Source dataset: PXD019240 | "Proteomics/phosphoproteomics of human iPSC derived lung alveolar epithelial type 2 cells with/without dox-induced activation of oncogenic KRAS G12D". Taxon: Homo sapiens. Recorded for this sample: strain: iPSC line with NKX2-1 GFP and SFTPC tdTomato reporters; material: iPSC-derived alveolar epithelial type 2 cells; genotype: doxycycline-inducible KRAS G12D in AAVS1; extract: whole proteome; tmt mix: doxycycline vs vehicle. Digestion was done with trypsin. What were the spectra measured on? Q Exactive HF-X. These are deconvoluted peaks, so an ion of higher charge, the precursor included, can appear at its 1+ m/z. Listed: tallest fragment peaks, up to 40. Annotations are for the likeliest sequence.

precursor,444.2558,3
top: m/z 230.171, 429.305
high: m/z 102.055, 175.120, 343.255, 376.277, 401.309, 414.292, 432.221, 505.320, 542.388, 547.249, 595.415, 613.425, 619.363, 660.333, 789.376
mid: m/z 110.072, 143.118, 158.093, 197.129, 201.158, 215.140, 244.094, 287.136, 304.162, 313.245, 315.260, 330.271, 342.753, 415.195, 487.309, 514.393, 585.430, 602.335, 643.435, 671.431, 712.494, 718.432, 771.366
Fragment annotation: y1+ +R (175.12) | y2+ +E (304.16) | y3+ +Q (432.22) | y4+ +D (547.25) | y5+ +L (660.33) | y6+ +E (789.38) | b2+ +K[TMT6plex]A (429.31) | b3+ +L (542.39) | b4+ +E (671.43) | y1-NH3+ (158.09) | y2-NH3+ (287.14) | y3-NH3+ (415.20) | y6-H2O+ (771.37) | a1+ (330.27) | a2+ (401.31) | a3+ (514.39) | a4+ (643.44) | int(DQ) (244.09) | E immonium (102.06) | intact tag (230.17)
Possible sequences:
1) K[TMT6plex]ALELDQER	0.98
Modifications: a TMT 6/10/11-plex tag on K1
Formula: C54[13C]4H100N15[15N]O19
Bond coverage: 7 of 8
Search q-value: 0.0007
Source protein: Radixin (RDX, P35241)
Protein positions: 371-379
Residues whose order the peaks leave open: K1-A2